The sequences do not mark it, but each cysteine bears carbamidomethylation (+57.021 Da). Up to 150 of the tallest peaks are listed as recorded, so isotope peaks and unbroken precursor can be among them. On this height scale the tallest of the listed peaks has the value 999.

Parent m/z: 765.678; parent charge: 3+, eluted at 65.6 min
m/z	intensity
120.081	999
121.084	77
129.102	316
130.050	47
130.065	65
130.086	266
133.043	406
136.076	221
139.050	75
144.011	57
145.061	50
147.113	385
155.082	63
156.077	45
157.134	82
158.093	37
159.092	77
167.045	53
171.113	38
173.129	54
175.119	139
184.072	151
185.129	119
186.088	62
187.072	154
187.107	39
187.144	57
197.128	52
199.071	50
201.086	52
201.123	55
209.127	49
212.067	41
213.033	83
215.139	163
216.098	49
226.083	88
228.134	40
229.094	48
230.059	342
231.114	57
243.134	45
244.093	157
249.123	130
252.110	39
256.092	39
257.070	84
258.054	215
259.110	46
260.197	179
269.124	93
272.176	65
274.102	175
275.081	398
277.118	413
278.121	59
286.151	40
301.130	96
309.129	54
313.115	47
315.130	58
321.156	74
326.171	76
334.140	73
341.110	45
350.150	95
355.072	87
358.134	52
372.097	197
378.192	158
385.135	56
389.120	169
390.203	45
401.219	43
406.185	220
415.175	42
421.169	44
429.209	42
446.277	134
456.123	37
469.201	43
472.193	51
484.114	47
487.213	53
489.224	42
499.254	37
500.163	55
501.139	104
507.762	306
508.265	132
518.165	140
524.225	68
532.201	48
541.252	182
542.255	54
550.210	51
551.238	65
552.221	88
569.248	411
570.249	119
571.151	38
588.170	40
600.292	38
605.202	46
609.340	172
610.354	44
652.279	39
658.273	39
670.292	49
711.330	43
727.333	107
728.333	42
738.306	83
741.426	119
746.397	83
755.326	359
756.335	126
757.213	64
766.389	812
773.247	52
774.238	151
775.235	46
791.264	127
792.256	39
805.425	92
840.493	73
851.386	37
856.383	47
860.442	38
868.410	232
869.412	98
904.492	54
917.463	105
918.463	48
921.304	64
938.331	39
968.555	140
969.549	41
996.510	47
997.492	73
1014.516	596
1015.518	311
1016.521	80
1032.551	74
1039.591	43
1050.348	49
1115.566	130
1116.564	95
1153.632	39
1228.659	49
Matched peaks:
immonium F 120.081
immonium F isotope 121.084
y1-H2O 129.102
y1-NH3 130.086
a1 133.043
immonium Y 136.076
SG internal 145.061
y1 147.113
PG internal 155.082
immonium W 159.092
GE internal 187.072
LT-CO internal 187.144
LT-H2O internal 197.128
LT internal 215.139
NE-CO internal 216.098
NE-H2O internal 226.083
NN internal 229.094
EL internal 243.134
NE internal 244.093
EF-CO internal 249.123
NH internal 252.110
ESG-H2O internal 256.092
b2-H2O 257.070
b2-NH3 258.054
EF-H2O internal 259.110
y2 260.197
PGN internal 269.124
ESG internal 274.102
b2 275.081
EF internal 277.118
EF internal isotope 278.121
HY internal 301.130
GNH internal 309.129
GEF internal 334.140
YW internal 350.150
NNE internal 358.134
b3-NH3 372.097
b3 389.120
FEL internal 390.203
PGNH internal 406.185
NHY internal 415.175
SGEF internal 421.169
y3 446.277
GNHY internal 472.193
HYW internal 487.213
y8-NH3++ 499.254
b4-NH3 501.139
y8++ 507.762
y8++ isotope 508.265
b4 518.165
PGNHY internal 569.248
PGNHY internal isotope 570.249
b5-NH3 588.170
HYWI internal 600.292
b5 605.202
y4 609.340
y5 746.397
PGNHYW internal 755.326
PGNHYW internal isotope 756.335
b7-H2O 773.247
b7-NH3 774.238
b7-NH3 isotope 775.235
b7 791.264
y6 860.442
y7 917.463
y7 isotope 918.463
b8-NH3 921.304
b8 938.331
y8-NH3 997.492
y8 1014.516
y8 isotope 1015.518
y8 2nd isotope 1016.521
b9-NH3 1050.348
y9 1115.566
y9 isotope 1116.564
y10 1228.659
Ranking:
#1 CNNESGEFELTPGNHYWIK (99%)
Modified residues: only the fixed ones | Chemical formula: C101H143N27O33S | Monoisotopic mass: 2294.0062 Da | Explained intensity: 65% | Backbone bonds with an ion: 16 of 18 | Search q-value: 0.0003 | Source protein: BNR domain protein (TDE_2709, Q73J67) | Taxon: Treponema denticola | Neutral mass: 2294.012 Da | Stretches of unproven order: C1-N2, G6-E7

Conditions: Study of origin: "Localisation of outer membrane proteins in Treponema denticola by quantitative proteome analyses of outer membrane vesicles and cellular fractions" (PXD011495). The sample analysed here came from Treponema denticola ATCC 35405. The sample: strain: ATCC 35405. Enzyme: trypsin. Instrument: Q Exactive (fragmentation by HCD).